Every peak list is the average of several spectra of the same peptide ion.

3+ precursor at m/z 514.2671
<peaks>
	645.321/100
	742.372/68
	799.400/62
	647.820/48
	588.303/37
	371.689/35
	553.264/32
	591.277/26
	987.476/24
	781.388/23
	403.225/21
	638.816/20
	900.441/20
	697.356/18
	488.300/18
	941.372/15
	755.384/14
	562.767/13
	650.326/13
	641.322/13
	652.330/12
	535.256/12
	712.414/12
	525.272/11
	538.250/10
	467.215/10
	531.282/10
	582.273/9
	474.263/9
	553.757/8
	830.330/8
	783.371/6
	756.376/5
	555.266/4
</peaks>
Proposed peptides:
1) FVIGHSGTPGGGALDR (prob. 99%)
Molecular formula: C67H105N21O21
Calculated monoisotopic mass: 1539.7794 Da
Matched intensity: 75%
Bonds covered: 12 of 15
Fragment ions:
645.321	y7
742.372	y8
799.400	b8
647.820	y14^2
588.303	y6
371.689	y8^2
591.277	y13^2
987.476	y11
781.388	b8-H2O
403.225	y3
638.816	y14-H2O^2
900.441	y10
697.356	y15^2
562.767	y12^2
641.322	b6
531.282	y5
582.273	y13-H2O^2
474.263	y4
553.757	y12-H2O^2

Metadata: Species of origin: Zea mays. These are CID spectra.